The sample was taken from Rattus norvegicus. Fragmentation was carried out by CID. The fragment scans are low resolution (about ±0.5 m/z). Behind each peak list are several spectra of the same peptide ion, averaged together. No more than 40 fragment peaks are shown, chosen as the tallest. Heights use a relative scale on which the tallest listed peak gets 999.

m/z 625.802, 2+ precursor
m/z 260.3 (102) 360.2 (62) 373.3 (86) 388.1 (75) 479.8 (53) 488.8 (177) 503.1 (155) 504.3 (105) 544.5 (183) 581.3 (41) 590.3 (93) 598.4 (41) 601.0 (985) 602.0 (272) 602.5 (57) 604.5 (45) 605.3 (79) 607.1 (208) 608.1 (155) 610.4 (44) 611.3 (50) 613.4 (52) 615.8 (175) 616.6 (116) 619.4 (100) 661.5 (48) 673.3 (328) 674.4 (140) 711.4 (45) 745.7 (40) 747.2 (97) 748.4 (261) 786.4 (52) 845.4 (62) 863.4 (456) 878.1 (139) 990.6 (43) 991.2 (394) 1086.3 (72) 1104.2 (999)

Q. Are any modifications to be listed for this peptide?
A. Yes, report cyclisation to pyroglutamate on Q1.

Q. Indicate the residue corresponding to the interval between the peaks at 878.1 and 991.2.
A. The gap equals 113.1 and corresponds to leucine or isoleucine (L/I), which has a residue mass of 113.1.

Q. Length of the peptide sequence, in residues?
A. Number of residues: 10.

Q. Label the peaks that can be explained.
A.
m/z 1104.2: b9
m/z 863.4: y7
m/z 991.2: b8
m/z 748.4: y6
m/z 488.8: y8²⁺
m/z 503.1: b4
m/z 878.1: b7
m/z 260.3: y2
m/z 619.4: y5
m/z 747.2: b6
m/z 373.3: y3
m/z 388.1: b3
m/z 1086.3: b9-H2O
m/z 360.2: a3
m/z 845.4: y7-H2O
m/z 479.8: y8-H2O²⁺

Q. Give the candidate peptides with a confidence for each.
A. {"Q(pyro)YLDEDMLLK": "99%"}

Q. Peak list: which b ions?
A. b3, b4, b6, b7, b8 and b9.

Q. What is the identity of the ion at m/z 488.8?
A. The ion observed at m/z 488.8 is y8²⁺. It represents the last 8 residues (LDEDMLLK), charge 2+.